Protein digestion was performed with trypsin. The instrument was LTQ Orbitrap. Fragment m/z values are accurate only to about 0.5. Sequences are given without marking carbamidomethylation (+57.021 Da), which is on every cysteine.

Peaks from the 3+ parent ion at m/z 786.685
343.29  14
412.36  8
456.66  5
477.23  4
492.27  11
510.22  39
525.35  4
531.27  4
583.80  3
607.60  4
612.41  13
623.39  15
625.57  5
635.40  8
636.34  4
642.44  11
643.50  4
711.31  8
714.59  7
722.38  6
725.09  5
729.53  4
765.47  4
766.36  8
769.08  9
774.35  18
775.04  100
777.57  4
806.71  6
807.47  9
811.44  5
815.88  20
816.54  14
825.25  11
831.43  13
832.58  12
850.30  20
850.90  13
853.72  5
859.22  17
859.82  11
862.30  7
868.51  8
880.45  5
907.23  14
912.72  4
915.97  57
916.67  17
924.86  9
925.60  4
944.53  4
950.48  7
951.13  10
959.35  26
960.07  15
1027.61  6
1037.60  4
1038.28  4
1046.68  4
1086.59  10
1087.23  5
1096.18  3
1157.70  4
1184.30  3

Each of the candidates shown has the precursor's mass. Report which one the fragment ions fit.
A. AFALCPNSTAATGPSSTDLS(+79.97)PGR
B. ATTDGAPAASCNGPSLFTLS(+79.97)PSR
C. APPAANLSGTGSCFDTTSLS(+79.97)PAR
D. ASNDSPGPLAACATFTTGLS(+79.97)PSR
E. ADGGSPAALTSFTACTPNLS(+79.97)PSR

C, APPAANLSGTGSCFDTTSLS(+79.97)PAR. Matched b and y fragment ions: 6 for A, 2 for B, 14 for C, 2 for D and 4 for E.

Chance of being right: 99%
Fragment ions: {"y3": 343.29, "y4-H3PO4": 412.36, "y4-H2O": 492.27, "y4": 510.22, "y5-H3PO4": 525.35, "y6-H3PO4": 612.41, "y5": 623.39, "b7": 635.40, "b7 isotope": 636.34, "y12 2+": 711.31, "b8": 722.38, "b16 2+": 774.35, "y7": 811.44, "b17-H2O 2+": 815.88, "b17 2+": 825.25, "b18 2+": 868.51, "b10": 880.45, "b19-H2O 2+": 915.97, "b19 2+": 924.86, "b20-H3PO4 2+": 959.35, "y9": 1027.61, "y21-H3PO4 2+": 1046.68, "y21-H2O 2+": 1086.59}